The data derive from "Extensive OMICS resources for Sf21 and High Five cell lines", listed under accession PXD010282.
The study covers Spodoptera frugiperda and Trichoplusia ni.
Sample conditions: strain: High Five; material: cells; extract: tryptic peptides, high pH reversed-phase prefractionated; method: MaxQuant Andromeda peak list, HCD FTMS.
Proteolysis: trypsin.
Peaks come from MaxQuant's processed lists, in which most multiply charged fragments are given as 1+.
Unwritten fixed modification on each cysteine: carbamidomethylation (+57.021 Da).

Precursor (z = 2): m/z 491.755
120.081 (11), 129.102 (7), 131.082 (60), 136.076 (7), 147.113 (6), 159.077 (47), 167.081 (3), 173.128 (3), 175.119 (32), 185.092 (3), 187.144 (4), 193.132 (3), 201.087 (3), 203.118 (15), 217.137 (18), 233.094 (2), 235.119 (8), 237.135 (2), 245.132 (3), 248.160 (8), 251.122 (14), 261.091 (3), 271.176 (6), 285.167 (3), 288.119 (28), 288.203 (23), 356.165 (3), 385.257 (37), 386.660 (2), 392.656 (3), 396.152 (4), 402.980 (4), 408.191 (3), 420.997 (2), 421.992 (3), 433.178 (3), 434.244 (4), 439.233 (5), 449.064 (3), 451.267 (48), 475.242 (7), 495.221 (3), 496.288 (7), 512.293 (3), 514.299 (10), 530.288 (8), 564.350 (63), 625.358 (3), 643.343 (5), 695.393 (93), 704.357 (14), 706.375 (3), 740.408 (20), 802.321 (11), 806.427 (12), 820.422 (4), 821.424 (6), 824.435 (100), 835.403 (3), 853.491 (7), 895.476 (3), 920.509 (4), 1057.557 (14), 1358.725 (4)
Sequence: SAEMLYLR (prob. 50%); SAEMLYIR (prob. 50%)
Mass alone cannot separate the I and L versions.
Peak labels, assuming the first: {"a2": 131.082, "imm(Y)": 136.076, "b2": 159.077, "y1": 175.119, "AE internal": 201.087, "ML-CO internal": 217.137, "EM-CO internal": 233.094, "ML internal": 245.132, "EM internal": 261.091, "y2-NH3": 271.176, "b3": 288.119, "y2": 288.203, "y3-NH3": 434.244, "y7-H2O 2+": 439.233, "y3": 451.267, "y4": 564.350, "y5": 695.393, "y6-H2O": 806.427, "y6": 824.435, "y7": 895.476}